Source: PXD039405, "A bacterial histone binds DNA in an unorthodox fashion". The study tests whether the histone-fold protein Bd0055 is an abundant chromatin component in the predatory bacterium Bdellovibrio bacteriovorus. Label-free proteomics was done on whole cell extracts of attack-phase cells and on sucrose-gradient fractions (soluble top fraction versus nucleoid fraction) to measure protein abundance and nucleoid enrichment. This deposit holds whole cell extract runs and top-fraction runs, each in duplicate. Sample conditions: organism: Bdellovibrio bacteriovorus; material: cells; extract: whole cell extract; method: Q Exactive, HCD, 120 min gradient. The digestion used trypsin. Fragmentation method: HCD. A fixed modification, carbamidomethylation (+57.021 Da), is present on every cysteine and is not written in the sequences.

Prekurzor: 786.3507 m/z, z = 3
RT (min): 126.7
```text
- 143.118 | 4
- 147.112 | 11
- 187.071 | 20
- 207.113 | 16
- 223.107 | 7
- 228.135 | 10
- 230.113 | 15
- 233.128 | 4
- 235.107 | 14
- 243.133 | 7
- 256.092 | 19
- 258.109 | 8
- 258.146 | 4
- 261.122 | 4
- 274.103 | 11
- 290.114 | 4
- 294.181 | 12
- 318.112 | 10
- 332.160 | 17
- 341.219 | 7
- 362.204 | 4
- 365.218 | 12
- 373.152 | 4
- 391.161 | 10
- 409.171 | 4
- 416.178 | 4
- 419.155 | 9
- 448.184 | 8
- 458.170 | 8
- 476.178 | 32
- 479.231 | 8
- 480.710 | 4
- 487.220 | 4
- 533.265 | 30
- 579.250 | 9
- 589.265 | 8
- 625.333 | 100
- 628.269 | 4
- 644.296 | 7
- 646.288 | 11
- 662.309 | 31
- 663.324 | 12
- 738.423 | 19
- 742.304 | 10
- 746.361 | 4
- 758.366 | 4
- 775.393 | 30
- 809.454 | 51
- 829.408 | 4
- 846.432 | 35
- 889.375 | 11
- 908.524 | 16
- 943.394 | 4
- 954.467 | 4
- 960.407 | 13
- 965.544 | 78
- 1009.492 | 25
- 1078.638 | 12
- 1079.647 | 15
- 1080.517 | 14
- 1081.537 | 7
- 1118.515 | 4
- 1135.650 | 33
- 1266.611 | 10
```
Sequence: TQADYYFAMGEAYALEGNSQK
Probability correct: 99%
Mods: none; Matched intensity: 28%; Cleavages seen: 12 of 20; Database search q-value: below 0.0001; From protein: Uncharacterized protein (B9G79_17195, A0A1Z3NCH7); Protein positions: 71-91
Identified fragments: y1 = 147.112 | b2 = 230.113 | internal GEA = 258.109 | y2-17 = 258.146 | internal MGE = 318.112 | y3 = 362.204 | b4 = 416.178 | y5 = 533.265 | y6-18 = 644.296 | y6 = 662.309 | b6 = 742.304 | y7-17 = 758.366 | y7 = 775.393 | y8-17 = 829.408 | y8 = 846.432 | b7 = 889.375 | b8-17 = 943.394 | b8 = 960.407 | y9 = 1009.492
Probably co-isolated: EGSYGLGVALPYAFK [z=2] - b2 = 187.071 | b3 = 274.103 | y2 = 294.181 | y3 = 365.218 | y5 = 625.333 | y6 = 738.423 | y7 = 809.454 | y8 = 908.524 | y9 = 965.544 | y11 = 1135.650